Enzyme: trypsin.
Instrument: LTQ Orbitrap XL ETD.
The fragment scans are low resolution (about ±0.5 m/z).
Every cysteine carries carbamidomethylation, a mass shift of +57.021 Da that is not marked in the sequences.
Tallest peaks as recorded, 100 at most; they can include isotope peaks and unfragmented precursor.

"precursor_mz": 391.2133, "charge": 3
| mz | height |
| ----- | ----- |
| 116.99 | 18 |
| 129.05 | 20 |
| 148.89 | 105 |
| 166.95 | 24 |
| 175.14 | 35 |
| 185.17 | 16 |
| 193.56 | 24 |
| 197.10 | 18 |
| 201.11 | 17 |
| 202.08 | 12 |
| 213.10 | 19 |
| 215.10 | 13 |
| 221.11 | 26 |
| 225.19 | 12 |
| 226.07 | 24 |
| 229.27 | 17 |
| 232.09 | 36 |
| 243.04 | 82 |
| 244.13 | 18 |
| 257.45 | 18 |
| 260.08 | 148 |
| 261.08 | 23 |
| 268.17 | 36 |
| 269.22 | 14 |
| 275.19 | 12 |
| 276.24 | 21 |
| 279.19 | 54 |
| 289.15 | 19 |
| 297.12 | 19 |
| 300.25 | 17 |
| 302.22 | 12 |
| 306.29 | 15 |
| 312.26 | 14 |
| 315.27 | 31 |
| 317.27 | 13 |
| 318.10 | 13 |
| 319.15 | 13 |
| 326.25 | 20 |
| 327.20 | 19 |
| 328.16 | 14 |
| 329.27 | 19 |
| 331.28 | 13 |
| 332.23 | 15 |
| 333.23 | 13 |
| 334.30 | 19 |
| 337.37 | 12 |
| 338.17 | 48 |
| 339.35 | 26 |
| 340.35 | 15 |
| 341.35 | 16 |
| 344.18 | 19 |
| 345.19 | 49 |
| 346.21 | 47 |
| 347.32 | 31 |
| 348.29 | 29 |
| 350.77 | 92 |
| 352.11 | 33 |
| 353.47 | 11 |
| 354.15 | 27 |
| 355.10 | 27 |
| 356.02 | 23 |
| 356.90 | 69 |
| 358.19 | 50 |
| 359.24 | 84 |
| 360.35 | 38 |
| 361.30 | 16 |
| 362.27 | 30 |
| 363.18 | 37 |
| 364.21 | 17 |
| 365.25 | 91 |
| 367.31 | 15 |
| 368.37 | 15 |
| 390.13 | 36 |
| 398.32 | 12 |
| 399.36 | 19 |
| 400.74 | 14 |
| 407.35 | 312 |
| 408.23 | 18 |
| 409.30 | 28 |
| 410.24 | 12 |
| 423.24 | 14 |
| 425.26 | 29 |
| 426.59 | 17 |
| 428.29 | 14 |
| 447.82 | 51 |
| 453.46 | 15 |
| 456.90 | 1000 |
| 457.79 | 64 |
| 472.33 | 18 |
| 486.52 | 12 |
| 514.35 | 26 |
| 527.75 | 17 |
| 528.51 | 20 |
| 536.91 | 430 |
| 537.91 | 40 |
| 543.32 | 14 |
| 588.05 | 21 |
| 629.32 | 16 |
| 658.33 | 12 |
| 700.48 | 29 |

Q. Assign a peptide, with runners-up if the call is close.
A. VCVLADKPGGR, 0.99

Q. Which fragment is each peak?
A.
175.14 → y1
514.35 → y5
315.27 → y6++
700.48 → y7
350.77 → y7++
407.35 → y8++
456.90 → y9++
536.91 → y10++
260.08 → b2
359.24 → b3
243.04 → b2-NH3

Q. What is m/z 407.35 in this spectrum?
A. Ion y8++ is the peak at m/z 407.35: the last 8 residues (LADKPGGR), charge 2+.